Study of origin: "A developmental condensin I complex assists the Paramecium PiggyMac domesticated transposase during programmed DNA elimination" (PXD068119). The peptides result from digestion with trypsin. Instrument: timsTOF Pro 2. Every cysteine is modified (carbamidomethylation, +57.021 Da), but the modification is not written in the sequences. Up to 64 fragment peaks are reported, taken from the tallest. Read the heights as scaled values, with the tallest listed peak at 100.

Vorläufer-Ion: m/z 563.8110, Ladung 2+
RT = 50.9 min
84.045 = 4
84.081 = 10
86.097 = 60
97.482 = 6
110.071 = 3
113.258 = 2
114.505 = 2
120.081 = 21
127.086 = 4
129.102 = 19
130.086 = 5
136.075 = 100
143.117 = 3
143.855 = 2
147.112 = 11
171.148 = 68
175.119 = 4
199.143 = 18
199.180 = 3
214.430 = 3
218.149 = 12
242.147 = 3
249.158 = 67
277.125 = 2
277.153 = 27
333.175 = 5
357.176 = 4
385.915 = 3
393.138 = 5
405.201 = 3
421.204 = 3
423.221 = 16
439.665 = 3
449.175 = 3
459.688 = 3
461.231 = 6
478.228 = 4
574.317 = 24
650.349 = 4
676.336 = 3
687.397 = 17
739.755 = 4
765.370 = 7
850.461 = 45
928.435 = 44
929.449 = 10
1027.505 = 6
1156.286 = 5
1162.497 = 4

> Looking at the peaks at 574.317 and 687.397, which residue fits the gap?
Delta = 113.080; match: leucine or isoleucine (L/I) (residue mass 113.084).

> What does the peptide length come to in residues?
Residue count: 9.

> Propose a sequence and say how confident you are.
YLYIIQDAK
Assignment confidence: secure

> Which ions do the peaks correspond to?
84.045 is imm Q-NH3, 84.081 is imm K-NH3, 86.097 is imm L/I, 129.102 is y1-H2O, 130.086 is y1-NH3, 136.075 is imm Y, 147.112 is y1, 218.149 is y2, 242.147 is int IQ, 249.158 is a2, 277.153 is b2, 333.175 is y3, 357.176 is int IQD, 461.231 is y4, 574.317 is y5, 687.397 is y6, 850.461 is y7